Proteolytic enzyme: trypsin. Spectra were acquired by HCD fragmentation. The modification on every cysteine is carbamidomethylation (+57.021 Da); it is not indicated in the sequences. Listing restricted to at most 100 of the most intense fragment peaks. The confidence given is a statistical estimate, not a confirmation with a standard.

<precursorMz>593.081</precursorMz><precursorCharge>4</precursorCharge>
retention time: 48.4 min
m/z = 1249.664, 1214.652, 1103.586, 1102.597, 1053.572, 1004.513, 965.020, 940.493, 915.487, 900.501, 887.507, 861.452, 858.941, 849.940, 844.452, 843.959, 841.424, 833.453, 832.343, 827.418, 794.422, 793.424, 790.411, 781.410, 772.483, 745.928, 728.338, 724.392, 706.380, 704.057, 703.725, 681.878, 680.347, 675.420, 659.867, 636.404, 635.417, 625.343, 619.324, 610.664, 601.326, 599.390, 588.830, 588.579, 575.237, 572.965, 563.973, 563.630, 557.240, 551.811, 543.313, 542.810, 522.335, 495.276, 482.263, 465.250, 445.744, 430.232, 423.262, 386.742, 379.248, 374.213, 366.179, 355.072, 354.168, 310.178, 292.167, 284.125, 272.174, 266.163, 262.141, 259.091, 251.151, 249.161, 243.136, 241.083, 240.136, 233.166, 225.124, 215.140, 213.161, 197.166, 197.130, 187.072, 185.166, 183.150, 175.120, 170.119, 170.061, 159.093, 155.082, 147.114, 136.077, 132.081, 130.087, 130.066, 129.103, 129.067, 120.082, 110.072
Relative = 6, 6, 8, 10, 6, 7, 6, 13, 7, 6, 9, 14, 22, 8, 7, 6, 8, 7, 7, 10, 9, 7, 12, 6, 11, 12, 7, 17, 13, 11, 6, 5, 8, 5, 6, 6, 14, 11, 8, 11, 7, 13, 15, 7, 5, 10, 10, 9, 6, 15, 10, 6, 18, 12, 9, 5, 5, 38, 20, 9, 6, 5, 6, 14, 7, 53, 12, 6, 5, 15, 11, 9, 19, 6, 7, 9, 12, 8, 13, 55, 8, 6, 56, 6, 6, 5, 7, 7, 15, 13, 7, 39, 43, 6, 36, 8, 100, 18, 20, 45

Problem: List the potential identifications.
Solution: EIEEKLHKLFSQDHLVIYK
Est. probability: 99%

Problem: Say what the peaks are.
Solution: {"imm H": 110.07, "imm F": 120.08, "y1-H2O": 129.10, "y1-NH3": 130.09, "imm Y": 136.08, "y1": 147.11, "internal LV-CO": 185.17, "internal LV": 213.16, "a2": 215.14, "b2-H2O": 225.12, "b2": 243.14, "internal LH": 251.15, "internal HK": 266.16, "y2-H2O": 292.17, "y2": 310.18, "b3-H2O": 354.17, "internal DHL": 366.18, "internal KLH": 379.25, "y6++": 386.74, "y3": 423.26, "internal DHLV": 465.25, "b8-H2O++": 495.28, "y4": 522.34, "y13+++": 543.31, "p-H2O++++": 588.58, "p-NH3++++": 588.83, "y10++": 625.34, "y5": 635.42, "y11++": 681.88, "b6-H2O": 724.39, "y12++": 745.93, "y6": 772.48, "b13-H2O++": 790.41, "b14-H2O++": 858.94, "b7-H2O": 861.45, "y7": 887.51, "b15-H2O++": 915.49, "b16-H2O++": 965.02, "y9": 1102.60, "b18-NH3++": 1103.59, "y10": 1249.66}

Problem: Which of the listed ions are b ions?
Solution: b2.

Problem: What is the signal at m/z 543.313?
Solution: The identity of the m/z 543.313 peak is y13+++: the last 13 residues (HKLFSQDHLVIYK), charge 3+.